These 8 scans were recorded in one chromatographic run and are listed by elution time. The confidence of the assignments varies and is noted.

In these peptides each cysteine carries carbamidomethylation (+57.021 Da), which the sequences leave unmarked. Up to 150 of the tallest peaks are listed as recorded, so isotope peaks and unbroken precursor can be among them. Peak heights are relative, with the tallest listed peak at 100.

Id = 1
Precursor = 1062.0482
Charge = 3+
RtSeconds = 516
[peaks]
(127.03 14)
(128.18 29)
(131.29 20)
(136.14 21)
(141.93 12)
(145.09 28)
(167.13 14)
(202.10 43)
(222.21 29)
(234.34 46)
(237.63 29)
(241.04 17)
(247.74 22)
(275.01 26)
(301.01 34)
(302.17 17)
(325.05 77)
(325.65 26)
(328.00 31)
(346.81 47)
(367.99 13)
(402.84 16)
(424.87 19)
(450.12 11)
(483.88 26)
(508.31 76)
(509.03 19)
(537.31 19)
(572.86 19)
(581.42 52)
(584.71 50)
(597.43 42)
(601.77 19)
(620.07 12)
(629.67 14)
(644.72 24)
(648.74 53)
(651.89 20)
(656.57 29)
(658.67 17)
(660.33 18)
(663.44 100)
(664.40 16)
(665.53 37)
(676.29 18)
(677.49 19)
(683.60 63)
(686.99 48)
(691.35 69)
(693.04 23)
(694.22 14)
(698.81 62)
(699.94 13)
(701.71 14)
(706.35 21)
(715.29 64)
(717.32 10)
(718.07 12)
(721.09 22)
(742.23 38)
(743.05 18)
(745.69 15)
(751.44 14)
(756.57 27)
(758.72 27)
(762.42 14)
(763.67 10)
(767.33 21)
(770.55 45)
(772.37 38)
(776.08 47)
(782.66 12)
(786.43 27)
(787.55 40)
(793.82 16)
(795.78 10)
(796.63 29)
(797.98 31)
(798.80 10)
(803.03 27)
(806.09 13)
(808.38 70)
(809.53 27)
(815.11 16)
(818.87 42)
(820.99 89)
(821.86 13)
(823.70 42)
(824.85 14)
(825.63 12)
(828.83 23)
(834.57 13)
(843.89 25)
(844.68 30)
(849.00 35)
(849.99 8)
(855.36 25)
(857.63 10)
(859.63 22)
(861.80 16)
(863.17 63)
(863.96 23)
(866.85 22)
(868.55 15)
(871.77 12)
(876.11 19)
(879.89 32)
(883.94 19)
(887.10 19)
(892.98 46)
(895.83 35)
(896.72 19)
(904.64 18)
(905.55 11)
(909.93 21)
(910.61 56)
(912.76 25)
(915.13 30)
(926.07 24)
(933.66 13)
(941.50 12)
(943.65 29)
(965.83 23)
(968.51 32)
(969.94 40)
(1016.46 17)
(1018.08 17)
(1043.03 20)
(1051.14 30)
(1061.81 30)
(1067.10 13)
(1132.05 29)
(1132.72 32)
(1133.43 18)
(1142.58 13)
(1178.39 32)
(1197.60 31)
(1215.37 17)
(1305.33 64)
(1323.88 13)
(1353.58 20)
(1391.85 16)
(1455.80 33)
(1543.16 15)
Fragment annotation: -
ID: unidentified
Measured neutral mass: 3183.123 Da

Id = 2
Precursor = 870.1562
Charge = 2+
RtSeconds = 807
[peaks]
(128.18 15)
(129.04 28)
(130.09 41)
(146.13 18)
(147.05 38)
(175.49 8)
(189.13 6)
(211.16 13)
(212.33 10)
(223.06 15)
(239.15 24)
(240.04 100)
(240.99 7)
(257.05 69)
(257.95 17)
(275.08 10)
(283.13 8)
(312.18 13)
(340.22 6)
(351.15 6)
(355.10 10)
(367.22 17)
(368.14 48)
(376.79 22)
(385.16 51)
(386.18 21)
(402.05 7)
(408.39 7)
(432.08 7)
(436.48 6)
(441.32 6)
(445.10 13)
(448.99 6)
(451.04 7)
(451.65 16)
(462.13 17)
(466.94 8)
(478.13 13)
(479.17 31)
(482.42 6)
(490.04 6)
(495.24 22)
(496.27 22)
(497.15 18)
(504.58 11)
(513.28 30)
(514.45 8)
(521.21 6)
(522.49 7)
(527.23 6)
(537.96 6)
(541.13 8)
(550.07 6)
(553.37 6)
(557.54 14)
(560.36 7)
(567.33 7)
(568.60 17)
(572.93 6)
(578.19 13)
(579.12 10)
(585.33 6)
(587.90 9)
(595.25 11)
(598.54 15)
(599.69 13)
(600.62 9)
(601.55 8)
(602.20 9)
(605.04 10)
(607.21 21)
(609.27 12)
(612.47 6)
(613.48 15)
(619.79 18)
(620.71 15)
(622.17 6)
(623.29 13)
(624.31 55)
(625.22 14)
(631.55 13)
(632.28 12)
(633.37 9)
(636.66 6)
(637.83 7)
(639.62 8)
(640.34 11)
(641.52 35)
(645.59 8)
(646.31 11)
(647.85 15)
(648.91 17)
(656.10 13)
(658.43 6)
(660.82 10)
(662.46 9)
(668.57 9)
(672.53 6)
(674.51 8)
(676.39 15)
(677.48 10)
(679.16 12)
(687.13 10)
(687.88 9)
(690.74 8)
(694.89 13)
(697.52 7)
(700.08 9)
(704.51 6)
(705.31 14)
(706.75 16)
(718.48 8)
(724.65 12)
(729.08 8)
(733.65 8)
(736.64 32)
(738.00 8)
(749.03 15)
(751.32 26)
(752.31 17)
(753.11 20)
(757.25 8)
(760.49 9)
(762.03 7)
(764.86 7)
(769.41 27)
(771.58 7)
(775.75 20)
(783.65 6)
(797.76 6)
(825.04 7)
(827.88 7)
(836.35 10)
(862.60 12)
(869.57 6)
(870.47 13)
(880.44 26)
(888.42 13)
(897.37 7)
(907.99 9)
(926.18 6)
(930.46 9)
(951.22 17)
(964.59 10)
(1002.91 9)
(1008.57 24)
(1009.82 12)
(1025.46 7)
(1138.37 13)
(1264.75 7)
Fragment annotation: -
ID: unidentified
Measured neutral mass: 1738.298 Da

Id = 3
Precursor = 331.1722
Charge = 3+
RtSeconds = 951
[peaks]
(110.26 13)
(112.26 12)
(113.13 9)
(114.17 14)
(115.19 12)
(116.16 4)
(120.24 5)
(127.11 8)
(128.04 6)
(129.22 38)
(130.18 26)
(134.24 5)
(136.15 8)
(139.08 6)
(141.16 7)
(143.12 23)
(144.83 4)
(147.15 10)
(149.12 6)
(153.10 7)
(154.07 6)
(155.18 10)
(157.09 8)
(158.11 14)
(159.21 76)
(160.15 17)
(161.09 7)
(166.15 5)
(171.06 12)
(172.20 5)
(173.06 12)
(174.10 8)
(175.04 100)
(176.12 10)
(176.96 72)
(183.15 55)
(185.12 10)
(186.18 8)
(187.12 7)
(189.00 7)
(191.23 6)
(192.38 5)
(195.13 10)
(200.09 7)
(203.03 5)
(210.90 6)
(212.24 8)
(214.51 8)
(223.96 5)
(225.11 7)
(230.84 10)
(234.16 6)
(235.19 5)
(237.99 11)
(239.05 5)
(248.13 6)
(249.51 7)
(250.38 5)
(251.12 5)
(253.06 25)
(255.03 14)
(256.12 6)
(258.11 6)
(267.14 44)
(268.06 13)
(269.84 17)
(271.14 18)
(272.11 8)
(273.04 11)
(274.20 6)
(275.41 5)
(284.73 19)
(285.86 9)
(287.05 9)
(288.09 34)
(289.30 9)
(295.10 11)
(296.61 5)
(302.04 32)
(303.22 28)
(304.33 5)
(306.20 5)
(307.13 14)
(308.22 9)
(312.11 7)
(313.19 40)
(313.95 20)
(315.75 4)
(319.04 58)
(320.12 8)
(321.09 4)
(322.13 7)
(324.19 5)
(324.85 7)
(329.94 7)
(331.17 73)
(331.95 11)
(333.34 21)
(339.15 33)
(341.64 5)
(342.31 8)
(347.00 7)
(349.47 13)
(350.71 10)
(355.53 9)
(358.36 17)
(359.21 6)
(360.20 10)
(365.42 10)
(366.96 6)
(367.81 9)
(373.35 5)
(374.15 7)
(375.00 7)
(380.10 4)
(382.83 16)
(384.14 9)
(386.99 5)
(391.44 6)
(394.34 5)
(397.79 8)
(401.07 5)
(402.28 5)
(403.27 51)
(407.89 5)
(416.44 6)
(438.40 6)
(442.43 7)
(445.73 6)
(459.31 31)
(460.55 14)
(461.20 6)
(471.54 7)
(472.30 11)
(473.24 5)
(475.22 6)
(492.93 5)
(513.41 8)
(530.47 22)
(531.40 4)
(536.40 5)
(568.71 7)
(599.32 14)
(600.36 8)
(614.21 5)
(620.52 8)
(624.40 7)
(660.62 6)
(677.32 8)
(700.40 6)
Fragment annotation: -
ID: none found
Measured neutral mass: 990.495 Da

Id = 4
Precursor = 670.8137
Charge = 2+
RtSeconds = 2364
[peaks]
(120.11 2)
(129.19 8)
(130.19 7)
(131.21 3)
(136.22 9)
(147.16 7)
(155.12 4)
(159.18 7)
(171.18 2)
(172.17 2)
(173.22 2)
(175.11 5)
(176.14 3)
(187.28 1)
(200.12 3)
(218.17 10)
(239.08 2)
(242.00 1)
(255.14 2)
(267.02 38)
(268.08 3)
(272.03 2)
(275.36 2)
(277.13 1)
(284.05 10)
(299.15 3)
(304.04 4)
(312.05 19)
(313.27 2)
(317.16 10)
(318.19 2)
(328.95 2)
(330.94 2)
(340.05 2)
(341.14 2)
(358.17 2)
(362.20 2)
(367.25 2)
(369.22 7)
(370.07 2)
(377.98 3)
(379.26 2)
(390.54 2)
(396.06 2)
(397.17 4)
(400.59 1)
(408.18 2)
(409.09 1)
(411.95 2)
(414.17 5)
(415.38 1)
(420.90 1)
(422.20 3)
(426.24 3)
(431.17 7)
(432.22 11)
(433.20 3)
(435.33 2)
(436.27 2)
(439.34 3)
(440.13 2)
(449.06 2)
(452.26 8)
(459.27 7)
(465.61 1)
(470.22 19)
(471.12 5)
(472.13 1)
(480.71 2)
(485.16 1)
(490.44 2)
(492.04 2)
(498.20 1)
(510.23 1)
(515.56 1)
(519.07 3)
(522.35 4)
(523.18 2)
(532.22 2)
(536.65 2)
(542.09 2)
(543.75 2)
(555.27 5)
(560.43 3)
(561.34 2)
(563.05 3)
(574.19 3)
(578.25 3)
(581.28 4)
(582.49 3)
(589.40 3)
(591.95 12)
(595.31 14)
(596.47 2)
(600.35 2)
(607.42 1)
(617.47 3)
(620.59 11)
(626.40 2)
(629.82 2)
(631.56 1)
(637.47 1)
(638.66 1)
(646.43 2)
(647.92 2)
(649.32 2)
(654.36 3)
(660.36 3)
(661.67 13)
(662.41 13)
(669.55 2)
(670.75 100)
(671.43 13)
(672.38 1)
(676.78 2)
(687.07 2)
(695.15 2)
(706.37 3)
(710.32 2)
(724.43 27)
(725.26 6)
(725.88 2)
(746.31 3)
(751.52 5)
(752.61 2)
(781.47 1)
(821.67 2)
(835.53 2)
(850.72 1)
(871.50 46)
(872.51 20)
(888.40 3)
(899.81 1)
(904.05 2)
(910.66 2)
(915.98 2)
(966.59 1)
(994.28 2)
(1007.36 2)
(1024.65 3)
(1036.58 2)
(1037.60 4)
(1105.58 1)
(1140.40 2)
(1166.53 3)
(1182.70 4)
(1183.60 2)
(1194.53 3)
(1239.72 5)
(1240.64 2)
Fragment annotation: -
ID: no confident match
Measured neutral mass: 1339.613 Da

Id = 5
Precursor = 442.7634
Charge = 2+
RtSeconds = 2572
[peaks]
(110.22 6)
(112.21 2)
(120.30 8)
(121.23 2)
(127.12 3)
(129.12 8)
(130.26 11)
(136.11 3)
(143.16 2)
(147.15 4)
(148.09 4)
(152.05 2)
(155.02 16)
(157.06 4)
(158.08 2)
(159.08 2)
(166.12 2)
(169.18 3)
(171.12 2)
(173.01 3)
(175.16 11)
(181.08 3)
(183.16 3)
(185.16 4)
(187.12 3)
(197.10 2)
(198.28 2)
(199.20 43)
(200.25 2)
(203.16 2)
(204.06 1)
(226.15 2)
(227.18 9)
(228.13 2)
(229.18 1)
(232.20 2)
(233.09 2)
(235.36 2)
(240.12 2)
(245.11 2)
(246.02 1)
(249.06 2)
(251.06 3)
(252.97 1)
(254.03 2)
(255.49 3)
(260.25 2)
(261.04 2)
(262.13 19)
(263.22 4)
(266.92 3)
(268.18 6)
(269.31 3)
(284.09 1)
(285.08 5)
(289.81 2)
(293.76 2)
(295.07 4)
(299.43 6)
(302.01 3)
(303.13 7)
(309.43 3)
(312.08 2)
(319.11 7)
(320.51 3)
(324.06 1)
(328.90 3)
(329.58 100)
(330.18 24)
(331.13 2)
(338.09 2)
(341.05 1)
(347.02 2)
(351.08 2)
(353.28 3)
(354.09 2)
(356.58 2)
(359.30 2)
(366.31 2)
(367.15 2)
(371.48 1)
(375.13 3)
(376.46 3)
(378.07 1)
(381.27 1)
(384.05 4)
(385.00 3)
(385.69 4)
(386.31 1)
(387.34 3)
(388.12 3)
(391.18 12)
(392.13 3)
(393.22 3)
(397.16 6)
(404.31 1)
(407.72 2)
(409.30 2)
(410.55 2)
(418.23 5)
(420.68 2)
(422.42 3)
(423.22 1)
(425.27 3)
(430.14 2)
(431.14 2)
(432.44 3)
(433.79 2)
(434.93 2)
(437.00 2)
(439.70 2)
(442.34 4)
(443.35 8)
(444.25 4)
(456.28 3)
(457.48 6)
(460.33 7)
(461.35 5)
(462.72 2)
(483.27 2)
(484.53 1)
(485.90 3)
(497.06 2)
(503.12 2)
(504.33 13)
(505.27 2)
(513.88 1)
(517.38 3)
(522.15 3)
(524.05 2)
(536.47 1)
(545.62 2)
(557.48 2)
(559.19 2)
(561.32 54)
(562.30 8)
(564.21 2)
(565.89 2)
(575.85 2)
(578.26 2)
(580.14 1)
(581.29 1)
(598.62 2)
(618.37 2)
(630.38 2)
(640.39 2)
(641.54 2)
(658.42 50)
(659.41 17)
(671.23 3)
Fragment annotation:
y1 +R 175.16
y2 +S 262.13
y3 +E 391.18
y4 +I 504.33
y5 +G 561.32
y6 +P 658.42
y6++ 329.58
b2 +LL 227.18
a2 199.20
y3 13C 392.13
y4 13C 505.27
y5 13C 562.30
y6 13C 659.41
ID: LLPGIESR 0.95
Chemical formula: C39H69N11O12
Monoisotopic mass: 883.5127 Da
Cleavages seen: 6 of 7
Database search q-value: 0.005
Measured neutral mass: 883.512 Da

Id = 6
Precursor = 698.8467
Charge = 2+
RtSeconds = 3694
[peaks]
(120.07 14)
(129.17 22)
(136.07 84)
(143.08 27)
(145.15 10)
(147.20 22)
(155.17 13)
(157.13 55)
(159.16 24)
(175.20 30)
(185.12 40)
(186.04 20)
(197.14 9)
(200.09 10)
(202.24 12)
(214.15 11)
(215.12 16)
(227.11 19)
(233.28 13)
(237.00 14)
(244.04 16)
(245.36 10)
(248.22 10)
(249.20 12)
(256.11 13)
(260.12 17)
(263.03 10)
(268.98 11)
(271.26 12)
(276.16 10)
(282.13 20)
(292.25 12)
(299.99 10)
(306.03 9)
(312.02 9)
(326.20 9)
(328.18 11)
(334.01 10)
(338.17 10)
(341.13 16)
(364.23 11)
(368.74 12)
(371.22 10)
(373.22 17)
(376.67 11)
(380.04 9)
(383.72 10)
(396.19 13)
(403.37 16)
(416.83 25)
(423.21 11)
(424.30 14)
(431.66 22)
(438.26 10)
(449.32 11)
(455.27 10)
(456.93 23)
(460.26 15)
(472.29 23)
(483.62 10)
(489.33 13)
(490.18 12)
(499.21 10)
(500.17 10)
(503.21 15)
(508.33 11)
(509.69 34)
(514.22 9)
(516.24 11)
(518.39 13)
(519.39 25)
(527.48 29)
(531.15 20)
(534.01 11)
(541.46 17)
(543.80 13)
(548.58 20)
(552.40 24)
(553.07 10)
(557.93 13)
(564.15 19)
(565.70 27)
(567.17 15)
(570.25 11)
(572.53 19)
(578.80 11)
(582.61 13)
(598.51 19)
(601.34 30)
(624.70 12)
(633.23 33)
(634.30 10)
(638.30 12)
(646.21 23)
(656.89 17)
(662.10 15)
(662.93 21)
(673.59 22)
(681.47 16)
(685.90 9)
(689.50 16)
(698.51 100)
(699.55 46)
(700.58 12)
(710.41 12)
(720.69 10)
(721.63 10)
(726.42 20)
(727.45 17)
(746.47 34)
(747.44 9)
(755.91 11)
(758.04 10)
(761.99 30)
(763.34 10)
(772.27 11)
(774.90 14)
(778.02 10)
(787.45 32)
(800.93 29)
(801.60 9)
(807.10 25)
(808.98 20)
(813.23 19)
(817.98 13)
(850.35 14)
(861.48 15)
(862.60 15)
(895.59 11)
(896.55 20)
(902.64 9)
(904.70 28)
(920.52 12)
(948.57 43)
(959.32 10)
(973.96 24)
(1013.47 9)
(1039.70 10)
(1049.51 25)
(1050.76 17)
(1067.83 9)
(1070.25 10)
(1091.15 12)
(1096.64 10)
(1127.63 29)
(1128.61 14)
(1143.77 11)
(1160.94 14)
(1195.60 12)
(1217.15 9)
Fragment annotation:
y1 +R 175.20
y2 +T 276.16
y4 +GW 519.39
y5 +N 633.23
y6 +L 746.47
y7 +D 861.48
y8 +S 948.57
y9 +T 1049.51
b2 +AL 185.12
b4 +YT 449.32
b5-H2O 518.39
a5 508.33
a2 or y1-H2O 157.13
immonium Y 136.07
immonium W 159.16
y5 13C 634.30
y6 13C 747.44
ID: ALYTSDLNGWTR 0.99
Chemical formula: C62H93N17O20
Monoisotopic mass: 1395.6783 Da
Cleavages seen: 9 of 11
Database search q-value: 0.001
Measured neutral mass: 1395.679 Da

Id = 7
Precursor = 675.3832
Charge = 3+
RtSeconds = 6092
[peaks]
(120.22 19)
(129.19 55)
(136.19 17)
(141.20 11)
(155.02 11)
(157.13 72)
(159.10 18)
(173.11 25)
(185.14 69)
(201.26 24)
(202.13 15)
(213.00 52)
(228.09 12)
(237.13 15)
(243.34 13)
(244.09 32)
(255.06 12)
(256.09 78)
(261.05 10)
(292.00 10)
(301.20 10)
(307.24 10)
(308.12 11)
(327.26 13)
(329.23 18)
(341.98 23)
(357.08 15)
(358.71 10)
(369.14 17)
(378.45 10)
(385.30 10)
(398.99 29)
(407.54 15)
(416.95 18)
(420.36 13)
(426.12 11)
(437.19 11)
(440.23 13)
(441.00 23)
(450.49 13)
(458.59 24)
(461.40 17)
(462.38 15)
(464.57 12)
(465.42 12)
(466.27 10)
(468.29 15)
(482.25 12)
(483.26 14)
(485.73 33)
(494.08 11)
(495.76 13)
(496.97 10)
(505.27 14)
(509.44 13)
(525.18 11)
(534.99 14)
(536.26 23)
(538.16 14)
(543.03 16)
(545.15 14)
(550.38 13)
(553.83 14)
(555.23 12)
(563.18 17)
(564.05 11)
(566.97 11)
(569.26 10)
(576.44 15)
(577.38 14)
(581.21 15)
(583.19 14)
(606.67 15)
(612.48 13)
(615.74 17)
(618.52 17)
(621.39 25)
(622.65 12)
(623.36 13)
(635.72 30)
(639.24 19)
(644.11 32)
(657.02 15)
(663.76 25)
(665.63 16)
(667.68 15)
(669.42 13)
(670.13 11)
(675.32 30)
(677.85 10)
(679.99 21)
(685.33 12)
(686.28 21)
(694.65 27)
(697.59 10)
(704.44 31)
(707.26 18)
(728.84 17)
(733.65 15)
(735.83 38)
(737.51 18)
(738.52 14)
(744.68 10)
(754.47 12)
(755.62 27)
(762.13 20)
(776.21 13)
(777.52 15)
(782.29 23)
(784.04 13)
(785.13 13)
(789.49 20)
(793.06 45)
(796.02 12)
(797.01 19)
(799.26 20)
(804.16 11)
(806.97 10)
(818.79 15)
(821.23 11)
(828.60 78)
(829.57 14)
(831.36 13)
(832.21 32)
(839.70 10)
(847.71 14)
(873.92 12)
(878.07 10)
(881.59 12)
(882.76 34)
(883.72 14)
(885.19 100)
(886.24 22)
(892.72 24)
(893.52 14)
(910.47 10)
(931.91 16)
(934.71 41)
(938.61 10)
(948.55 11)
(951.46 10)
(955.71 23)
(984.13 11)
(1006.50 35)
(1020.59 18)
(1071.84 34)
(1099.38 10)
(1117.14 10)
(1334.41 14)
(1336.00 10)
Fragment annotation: -
ID: unidentified
Measured neutral mass: 2023.128 Da

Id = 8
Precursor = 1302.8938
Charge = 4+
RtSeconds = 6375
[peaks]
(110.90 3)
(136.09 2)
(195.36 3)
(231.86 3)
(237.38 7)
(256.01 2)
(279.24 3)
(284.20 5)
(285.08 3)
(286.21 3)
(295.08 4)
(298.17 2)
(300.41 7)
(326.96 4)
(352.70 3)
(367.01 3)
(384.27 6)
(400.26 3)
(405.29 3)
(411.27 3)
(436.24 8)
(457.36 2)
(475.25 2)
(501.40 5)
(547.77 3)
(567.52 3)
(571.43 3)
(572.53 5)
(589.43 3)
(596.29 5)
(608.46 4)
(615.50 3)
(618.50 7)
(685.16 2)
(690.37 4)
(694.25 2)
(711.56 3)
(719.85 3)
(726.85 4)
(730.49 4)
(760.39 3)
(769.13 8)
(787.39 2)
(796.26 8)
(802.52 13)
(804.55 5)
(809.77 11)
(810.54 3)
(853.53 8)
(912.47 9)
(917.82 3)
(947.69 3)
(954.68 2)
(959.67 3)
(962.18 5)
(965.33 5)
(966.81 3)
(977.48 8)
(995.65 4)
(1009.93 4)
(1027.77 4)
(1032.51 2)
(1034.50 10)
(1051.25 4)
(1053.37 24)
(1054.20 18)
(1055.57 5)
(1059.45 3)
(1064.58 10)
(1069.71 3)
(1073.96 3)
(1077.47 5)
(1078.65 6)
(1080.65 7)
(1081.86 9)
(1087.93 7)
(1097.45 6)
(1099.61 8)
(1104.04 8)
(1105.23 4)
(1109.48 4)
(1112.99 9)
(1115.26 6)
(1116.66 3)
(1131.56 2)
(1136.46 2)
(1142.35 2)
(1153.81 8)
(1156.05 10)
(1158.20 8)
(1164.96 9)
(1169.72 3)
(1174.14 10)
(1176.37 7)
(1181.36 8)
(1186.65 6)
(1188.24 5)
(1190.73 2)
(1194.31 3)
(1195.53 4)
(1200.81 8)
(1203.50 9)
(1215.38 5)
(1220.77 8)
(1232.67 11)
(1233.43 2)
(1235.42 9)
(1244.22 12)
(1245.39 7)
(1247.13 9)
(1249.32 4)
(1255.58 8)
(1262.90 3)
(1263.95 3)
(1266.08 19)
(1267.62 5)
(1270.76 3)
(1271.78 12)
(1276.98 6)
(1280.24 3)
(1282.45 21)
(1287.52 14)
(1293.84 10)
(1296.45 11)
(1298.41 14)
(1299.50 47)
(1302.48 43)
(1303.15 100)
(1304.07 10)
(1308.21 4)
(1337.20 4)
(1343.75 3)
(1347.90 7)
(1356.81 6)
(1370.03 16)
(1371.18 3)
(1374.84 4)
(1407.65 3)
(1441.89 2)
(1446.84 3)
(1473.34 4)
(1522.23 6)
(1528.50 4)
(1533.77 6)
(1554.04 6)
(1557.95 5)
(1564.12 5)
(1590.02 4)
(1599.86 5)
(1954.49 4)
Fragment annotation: -
ID: not identified
Measured neutral mass: 5207.546 Da

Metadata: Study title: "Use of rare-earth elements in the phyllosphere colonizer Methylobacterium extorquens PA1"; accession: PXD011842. Source species: Methylorubrum extorquens PA1. Experimental condition: strain: PA1; material: bacterial cells. The protein sample was treated with trypsin for digestion. The fragmentation method was HCD, and the measurements were made on Orbitrap Fusion. Fragment m/z values are accurate only to about 0.5.